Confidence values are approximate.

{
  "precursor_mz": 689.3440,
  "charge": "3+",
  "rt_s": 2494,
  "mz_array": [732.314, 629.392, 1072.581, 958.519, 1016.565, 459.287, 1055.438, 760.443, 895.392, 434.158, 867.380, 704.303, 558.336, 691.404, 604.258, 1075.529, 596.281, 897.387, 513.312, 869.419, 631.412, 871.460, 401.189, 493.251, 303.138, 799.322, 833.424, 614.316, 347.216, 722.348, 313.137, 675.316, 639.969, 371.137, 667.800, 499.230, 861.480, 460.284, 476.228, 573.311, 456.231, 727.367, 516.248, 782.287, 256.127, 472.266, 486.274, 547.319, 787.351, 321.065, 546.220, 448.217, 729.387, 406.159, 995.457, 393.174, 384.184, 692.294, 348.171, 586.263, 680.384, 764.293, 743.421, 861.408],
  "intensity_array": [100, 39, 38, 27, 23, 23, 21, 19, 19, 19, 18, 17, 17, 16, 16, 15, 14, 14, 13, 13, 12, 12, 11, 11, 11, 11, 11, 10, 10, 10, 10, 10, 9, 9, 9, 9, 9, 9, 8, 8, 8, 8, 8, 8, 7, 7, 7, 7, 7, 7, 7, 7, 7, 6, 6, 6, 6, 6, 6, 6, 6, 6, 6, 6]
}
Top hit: IC[+57.0215]C[+57.0215]IGAGYVGGPTMAVIAQK [fairly confident]
Mods: carbamidomethylation on C2 and carbamidomethylation on C3
Calculated monoisotopic mass: 2065.0159 Da
Error: -2.8 ppm
Matched intensity: 38%
Backbone bonds with an ion: 9 of 19
Precursor neutral mass: 2065.010 Da
Fragment ions:
| m/z | ion |
|---|---|
| 459.29 | y4 |
| 629.39 | y6 |
| 760.44 | y7 |
| 861.48 | y8 |
| 1072.58 | y11 |
| 434.16 | b3 |
| 604.26 | b5 |
| 732.31 | b7 |
| 895.39 | b8 |
| 743.42 | y7-NH3 |
| 406.16 | a3 |
| 867.38 | a8 |
| 256.13 | internal-GPT |

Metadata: Biological source: Flavobacterium johnsoniae. Proteins were digested with trypsin. These spectra were measured on timsTOF Pro.